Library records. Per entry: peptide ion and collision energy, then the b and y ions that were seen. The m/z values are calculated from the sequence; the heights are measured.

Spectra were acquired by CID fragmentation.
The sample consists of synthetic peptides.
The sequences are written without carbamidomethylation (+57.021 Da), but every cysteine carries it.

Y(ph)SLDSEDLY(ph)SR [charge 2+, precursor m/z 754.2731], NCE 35
1333.4272,6 "b10";
1264.5093,4 "y10";
1246.3953,27 "b9";
1177.4773,17 "y9";
1064.3932,97 "y8";
1003.3656,41 "b8";
949.3663,97 "y7";
890.2816,28 "b7";
862.3342,34 "y6";
775.2546,14 "b6";
733.2916,100 "y5";
646.2120,20 "b5";
632.7583,33 "y10 2+";
618.2647,36 "y4";
589.2422,53 "y9 2+";
559.1800,33 "b4";
532.7003,4 "y8 2+";
505.1806,87 "y3";
475.1868,14 "y7 2+";
444.1530,15 "b3";
431.6707,5 "y6 2+";
367.1495,3 "y5 2+";
331.0690,34 "b2";
262.1510,30 "y2"

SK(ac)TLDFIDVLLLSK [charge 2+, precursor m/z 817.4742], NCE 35
1400.8036,5 "b12";
1376.8036,35 "y12";
1287.7195,16 "b11";
1275.7559,26 "y11";
1174.6354,20 "b10";
1162.6718,80 "y10";
1061.5514,16 "b9";
1047.6449,99 "y9";
962.4829,30 "b8";
900.5764,61 "y8";
847.4560,14 "b7";
787.4924,100 "y7";
773.9582,30 "y13 2+";
744.4214,29 "b13 2+";
734.3719,19 "b6";
700.9054,19 "b12 2+";
688.9054,24 "y12 2+";
672.4655,58 "y6";
644.3634,12 "b11 2+";
638.3816,8 "y11 2+";
587.3035,81 "b5";
573.3970,47 "y5";
531.2793,39 "b9 2+";
524.3260,16 "y9 2+";
472.2766,20 "b4";
460.3130,55 "y4";
450.7919,4 "y8 2+";
424.2316,5 "b7 2+";
394.2498,4 "y7 2+";
359.1925,26 "b3";
347.2289,27 "y3";
258.1448,15 "b2";
234.1448,8 "y2"

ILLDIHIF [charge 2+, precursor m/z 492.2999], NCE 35
870.5084,6 "y7";
818.5134,4 "b7";
757.4243,100 "y6";
705.4294,4 "b6";
644.3402,11 "y5";
568.3705,3 "b5";
529.3133,8 "y4";
455.2864,7 "b4";
435.7578,10 "y7 2+";
416.2292,4 "y3";
409.7604,7 "b7 2+";
379.2158,3 "y6 2+";
353.2183,2 "b6 2+";
340.2595,5 "b3";
279.1703,2 "y2";
227.1754,32 "b2";
166.0863,7 "y1"

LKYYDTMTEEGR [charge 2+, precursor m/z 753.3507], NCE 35
1274.5609,7 "b10";
1264.5150,100 "y10";
1145.5183,6 "b9";
1101.4517,52 "y9";
1016.4758,3 "b8";
938.3884,33 "y8";
915.4280,7 "b7";
823.3615,40 "y7";
784.3876,3 "b6";
722.3138,10 "y6";
696.8087,24 "y11 2+";
683.3399,25 "b5";
632.7612,1 "y10 2+";
591.2733,13 "y5";
568.3130,7 "b4";
551.2295,2 "y9 2+";
490.2256,4 "y4";
405.2496,11 "b3";
361.1830,5 "y3";
242.1863,9 "b2";
232.1404,2 "y2"